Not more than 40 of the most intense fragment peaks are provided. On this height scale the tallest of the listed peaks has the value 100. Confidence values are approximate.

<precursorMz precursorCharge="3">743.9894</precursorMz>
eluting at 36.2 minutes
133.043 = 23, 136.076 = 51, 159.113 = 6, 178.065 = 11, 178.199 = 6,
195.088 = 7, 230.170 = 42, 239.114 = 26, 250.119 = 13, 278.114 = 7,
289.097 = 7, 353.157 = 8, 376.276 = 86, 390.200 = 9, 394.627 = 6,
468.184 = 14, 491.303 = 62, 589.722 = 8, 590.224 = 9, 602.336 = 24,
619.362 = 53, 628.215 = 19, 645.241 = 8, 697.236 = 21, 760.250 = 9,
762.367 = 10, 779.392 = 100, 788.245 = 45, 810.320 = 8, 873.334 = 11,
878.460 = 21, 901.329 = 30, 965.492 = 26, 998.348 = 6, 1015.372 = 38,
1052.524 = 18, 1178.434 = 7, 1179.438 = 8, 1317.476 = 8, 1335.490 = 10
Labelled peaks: 376.276 is y1+, 491.303 is y2+, 619.362 is y3+, 779.392 is y4+, 390.200 is y4++, 878.460 is y5+, 965.492 is y6+, 1052.524 is y7+, 239.114 is b2+, 353.157 is b3+, 468.184 is b4+, 628.215 is b5+, 788.245 is b6+, 394.627 is b6++, 901.329 is b7+, 1015.372 is b8+, 1178.434 is b9+, 589.722 is b9++, 602.336 is y3-NH3+, 762.367 is y4-NH3+, 998.348 is b8-NH3+, 760.250 is a6+, 873.334 is a7+, 250.119 is internal NY-CO, 278.114 is internal NY, 289.097 is internal C(+57.02)Q, 133.043 is imm C(cam), 136.076 is imm Y, 230.170 is tag ion, 590.224 is b9++ 13C, 1179.438 is b9+ 13C
Best candidate: THNDC(+57.02)C(+57.02)INYSSVC(+57.02)QDK(+229.16)
How sure: secure, 99%
Other candidates: n/a
Monoisotopic mass: 2228.9452 Da
Precursor error: +0.5 ppm
Backbone bonds with an ion: 14 of 15
Protein match: Ectonucleotide pyrophosphatase/phosphodiesterase family member 1 (Enpp1, P06802)
Position in protein: 154-169
Neutral mass: 2228.946 Da

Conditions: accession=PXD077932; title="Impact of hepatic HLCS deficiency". The sample originates from Mus musculus. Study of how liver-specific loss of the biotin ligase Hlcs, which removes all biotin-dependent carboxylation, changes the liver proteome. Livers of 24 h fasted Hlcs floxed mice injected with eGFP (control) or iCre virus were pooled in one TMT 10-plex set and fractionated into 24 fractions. Recorded for this sample: run type: fraction series; material: liver; genotype: Hlcs floxed; time: 24 h fasted; tmt mix: eGFP-injected control and iCre-injected Hlcs liver knockout; fraction: 7. The protease used was trypsin. The measurements used Orbitrap Fusion Lumos as the mass spectrometer and HCD for fragmentation.